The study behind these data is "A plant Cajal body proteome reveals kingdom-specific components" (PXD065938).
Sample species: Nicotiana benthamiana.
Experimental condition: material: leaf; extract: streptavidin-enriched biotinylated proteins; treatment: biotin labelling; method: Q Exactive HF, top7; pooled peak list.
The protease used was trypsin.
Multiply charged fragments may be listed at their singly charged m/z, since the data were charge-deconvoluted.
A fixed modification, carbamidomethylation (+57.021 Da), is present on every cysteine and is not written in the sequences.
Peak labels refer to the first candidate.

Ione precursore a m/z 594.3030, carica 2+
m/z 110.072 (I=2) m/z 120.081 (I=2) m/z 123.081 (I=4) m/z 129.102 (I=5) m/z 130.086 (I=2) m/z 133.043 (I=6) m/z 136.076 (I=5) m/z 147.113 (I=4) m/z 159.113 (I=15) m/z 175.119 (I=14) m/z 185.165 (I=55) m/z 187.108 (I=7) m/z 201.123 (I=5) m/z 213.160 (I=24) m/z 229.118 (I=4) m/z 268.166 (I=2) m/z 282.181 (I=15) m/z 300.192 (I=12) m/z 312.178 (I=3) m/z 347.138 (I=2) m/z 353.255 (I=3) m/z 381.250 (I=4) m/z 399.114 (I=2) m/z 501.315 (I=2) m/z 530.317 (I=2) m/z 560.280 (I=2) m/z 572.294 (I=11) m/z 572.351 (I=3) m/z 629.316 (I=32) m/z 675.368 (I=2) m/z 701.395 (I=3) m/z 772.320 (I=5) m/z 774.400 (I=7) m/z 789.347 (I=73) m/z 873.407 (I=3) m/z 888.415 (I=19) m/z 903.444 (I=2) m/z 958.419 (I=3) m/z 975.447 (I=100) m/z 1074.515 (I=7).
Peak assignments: y1 +R (175.12); y2 +H (312.18); y4 +PY (572.29); y5 +G (629.32); y6 +C (789.35); y7 +V (888.42); y8 +S (975.45); y9 +V (1074.52); b2 +LV (213.16); b3 +S (300.19); y6-17 (772.32); y8-17 (958.42); b3-18 (282.18); b4-18 (381.25); a2 (185.17); VS-28 internal (159.11); VS internal (187.11); SVC internal (347.14); imm. H (110.07); imm. C(cam) (133.04); imm. Y (136.08)
Possible peptides:
#1 LVSVCGPYHR - 0.99
Modified residues: only the fixed ones
Chemical formula: C52H82N16O14S
Theoretical neutral mass: 1186.5917 Da
Precursor mass error: -0.2 ppm
Explained intensity: 88%
Backbone bonds with an ion: 8 of 9
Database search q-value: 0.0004
Measured neutral mass: 1186.591 Da